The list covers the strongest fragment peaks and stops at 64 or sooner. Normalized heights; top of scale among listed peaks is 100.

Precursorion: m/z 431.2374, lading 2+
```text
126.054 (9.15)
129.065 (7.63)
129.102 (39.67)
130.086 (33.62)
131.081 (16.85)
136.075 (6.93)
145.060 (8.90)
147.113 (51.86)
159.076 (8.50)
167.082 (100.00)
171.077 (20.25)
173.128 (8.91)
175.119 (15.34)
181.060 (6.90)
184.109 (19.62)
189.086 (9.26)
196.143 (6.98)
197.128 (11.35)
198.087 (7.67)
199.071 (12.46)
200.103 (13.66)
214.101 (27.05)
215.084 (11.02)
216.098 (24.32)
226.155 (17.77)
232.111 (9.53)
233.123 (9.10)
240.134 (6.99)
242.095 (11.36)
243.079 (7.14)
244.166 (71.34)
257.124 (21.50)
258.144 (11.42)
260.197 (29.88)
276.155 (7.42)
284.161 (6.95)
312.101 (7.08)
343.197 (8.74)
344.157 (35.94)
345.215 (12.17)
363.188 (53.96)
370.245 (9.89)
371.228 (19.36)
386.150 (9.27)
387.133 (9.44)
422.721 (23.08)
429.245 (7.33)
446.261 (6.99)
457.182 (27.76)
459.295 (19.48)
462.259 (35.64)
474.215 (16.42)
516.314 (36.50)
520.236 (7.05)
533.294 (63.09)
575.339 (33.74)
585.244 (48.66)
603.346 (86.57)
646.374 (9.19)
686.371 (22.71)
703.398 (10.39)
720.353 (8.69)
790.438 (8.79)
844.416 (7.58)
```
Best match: ASQLVSEK
Confidence: confident, 99%
Not ruled out: -
Mods: none; Molecular formula: C36H64N10O14; Mass error: -0.1 ppm; Share of listed intensity explained: 27%; Cleavages seen: 6 of 7; Protein: Endophilin-A2 (SH3GL1, Q99961); Residues: 13-20; Order taken from the database: A1-S2
Interpreted peaks: 147.11 y1 +K | 276.16 y2 +E | 363.19 y3 +S | 462.26 y4 +V | 575.34 y5 +L | 703.40 y6 +Q | 159.08 b2 +AS | 129.10 y1-H2O | 130.09 y1-NH3 | 258.14 y2-H2O | 686.37 y6-NH3 | 343.20 y6-H2O^2 | 131.08 a2 | 422.72 precursor-NH3^2
Probably mixed in: ESISTTPK (2+), giving 244.17 y2 | 345.22 y3 | 446.26 y4 | 533.29 y5 | 646.37 y6

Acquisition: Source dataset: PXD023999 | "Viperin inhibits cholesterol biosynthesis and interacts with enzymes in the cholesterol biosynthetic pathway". The sample under study is from Homo sapiens. Recorded for this sample: strain: HEK293T; material: cells; genotype: 3x-FLAG empty vector; treatment: anti-FLAG pull-down; extract: anti-FLAG immunoprecipitation. Proteins were proteolysed with trypsin. Note that the data were acquired on Orbitrap Fusion with HCD fragmentation.